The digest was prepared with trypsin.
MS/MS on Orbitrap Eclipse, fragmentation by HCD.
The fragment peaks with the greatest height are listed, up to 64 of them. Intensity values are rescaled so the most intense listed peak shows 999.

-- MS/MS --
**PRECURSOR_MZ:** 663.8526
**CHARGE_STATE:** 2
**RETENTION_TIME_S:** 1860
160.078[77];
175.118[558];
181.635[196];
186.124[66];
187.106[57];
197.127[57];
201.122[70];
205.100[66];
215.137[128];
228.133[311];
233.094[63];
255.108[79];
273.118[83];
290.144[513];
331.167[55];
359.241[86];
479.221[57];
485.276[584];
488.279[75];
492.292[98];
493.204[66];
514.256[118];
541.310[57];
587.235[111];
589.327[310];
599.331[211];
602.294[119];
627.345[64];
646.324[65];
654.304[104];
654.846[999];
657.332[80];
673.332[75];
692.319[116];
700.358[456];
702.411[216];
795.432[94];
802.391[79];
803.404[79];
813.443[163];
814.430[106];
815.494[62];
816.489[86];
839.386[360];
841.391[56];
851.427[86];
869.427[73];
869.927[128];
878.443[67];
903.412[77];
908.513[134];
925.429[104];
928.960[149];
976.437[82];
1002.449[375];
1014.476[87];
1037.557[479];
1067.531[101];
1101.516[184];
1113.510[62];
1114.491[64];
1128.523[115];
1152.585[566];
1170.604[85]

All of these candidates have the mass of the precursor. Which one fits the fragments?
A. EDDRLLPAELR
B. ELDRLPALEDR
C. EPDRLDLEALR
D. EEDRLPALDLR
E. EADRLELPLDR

Answer: B

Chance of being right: 0.99
Fragment ions:
- p-H2O++, 654.85
- y8++, 485.28
- b10, 1152.59
- y1, 175.12
- y2, 290.14
- b9, 1037.56
- y6, 700.36
- y10++, 599.33
- y7, 813.44
- b8, 908.51
- a2, 215.14
- b4, 514.26
- b7, 795.43
- y2-NH3, 273.12
- b5, 627.35
Likely also present: MTQSNHDKDDILTELAR/3 at m/z 662.99, with b2 233.09, y3 359.24, y4 488.28, y5 589.33, y6 702.41, y7 815.49